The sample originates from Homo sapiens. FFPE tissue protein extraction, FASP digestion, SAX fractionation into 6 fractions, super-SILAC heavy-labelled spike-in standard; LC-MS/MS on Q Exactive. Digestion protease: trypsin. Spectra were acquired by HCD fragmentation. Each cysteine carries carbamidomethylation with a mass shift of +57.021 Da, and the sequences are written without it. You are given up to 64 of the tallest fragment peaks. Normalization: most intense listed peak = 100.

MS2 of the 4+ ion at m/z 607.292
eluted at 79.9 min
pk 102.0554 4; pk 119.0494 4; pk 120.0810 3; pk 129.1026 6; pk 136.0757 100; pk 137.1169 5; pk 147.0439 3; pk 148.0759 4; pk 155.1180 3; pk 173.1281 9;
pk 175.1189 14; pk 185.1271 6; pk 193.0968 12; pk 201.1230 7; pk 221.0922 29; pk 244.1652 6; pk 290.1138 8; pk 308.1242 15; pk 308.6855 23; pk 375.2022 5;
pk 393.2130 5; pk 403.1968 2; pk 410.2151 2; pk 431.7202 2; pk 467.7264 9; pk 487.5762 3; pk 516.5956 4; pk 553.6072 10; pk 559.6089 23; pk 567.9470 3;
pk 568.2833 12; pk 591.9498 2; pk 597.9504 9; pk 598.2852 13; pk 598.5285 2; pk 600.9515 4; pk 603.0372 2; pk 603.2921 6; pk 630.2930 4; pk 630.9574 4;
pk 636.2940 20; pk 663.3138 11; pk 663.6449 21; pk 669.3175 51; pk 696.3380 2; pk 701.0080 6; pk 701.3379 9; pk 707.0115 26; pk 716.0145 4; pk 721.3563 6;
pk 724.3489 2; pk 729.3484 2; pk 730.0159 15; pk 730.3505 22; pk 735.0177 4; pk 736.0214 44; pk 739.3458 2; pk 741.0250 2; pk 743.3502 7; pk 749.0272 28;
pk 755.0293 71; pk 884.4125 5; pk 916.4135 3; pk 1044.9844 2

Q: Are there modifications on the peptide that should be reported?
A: No, nothing to report.

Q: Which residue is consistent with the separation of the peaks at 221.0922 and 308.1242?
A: Taking the difference yields 87.0320, in agreement with serine (S), residue mass 87.0320.

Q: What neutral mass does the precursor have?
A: 2425.139 Da, calculated as (m/z − 1.00728) × 4.

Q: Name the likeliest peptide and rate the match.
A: YGSIVDDERLSAEEMDERRR - 0.99

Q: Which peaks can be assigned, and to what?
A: 175.1189 -> y1+, 244.1652 -> y3++, 308.6855 -> y4++, 431.7202 -> y6++, 696.3380 -> y11++, 516.5956 -> y12+++, 559.6089 -> y13+++, 597.9504 -> y14+++, 636.2940 -> y15+++, 669.3175 -> y16+++, 707.0115 -> y17+++, 736.0214 -> y18+++, 755.0293 -> y19+++, 221.0922 -> b2+, 308.1242 -> b3+, 290.1138 -> b3-H2O+, 403.1968 -> b4-H2O+, 193.0968 -> a2+, 603.0372 -> parent-NH3++++, 173.1281 -> internal-SI-CO, 201.1230 -> internal-SI, 102.0554 -> immonium E, 136.0757 -> immonium Y, 598.2852 -> y14+++ isotope

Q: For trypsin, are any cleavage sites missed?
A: 3 left uncut: after R9, R18 and R19.

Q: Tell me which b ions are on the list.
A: b2 and b3.

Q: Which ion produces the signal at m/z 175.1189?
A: m/z 175.1189 is assigned as y1+, that is, the last residue (R), charge 1+.